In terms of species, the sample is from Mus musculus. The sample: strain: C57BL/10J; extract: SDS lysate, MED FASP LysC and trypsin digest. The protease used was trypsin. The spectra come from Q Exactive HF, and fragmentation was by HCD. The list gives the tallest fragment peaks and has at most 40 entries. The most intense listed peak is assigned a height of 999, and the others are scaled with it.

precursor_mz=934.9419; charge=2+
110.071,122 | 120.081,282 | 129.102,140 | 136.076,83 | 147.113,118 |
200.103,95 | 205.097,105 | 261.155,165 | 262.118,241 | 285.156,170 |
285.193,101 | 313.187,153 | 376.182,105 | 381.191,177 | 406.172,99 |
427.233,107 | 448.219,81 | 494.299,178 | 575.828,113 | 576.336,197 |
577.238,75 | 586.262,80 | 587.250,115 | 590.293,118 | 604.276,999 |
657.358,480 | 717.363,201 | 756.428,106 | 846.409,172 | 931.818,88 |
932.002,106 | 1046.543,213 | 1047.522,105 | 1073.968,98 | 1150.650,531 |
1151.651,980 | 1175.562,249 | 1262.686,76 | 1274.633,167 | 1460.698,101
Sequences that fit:
1) FGGFGEVESIELPMDNK | 99%
Formula: C83H125N19O28S
Calculated monoisotopic mass: 1867.8662 Da
Precursor mass error: +1.6 ppm
From protein: Heterogeneous nuclear ribonucleoprotein D0 (Hnrnpd, Q60668)
Protein positions: 202-218
Precursor neutral mass: 1867.869 Da
Order not fixed by the main ion series: F1-G2, G5-E6, E8-I10, P13-M14
Peak annotations: 604.276 y5, 120.081 imm F, 1175.562 y10, 262.118 b3, 717.363 y6, 846.409 y7, 1274.633 y11, 261.155 y2, 129.102 y1-H2O, 147.113 y1, 587.250 y5-NH3, 205.097 b2, 376.182 y3, 1460.698 y13, 586.262 y5-H2O, 577.238 b6-H2O